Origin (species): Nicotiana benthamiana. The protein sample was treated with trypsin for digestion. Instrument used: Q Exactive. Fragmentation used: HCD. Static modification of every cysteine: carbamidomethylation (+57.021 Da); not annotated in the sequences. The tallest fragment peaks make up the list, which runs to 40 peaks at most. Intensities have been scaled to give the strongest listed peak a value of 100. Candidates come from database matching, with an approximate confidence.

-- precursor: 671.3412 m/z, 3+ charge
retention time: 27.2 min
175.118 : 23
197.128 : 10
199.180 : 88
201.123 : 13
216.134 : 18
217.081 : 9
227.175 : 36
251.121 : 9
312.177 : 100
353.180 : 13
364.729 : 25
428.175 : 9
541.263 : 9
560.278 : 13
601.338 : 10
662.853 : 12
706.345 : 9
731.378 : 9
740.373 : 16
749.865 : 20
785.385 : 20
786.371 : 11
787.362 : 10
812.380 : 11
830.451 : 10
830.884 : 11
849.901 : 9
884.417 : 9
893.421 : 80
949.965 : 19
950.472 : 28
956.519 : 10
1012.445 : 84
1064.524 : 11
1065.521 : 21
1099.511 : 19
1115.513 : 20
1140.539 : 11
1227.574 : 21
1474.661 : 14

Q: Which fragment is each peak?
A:
| m/z | ion |
|---|---|
| 175.118 | y1 +R |
| 312.177 | y2 +H |
| 1012.445 | y8 |
| 1140.539 | y9 +K |
| 1227.574 | y10 +S |
| 706.345 | y12^2 +AL |
| 749.865 | y13^2 +S |
| 785.385 | y14^2 +A |
| 849.901 | y15^2 +E |
| 893.421 | y16^2 +S |
| 949.965 | y17^2 +L |
| 227.175 | b2 +IL |
| 884.417 | y16-18^2 |
| 199.180 | a2 |
| 201.123 | internal LS |
| 216.134 | internal SK |
| 217.081 | internal SE |
| 950.472 | y17^2 M+1 |

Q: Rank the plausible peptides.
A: ILSEASALSKPEDPFDHR, probability 0.99

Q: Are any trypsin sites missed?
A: No, none.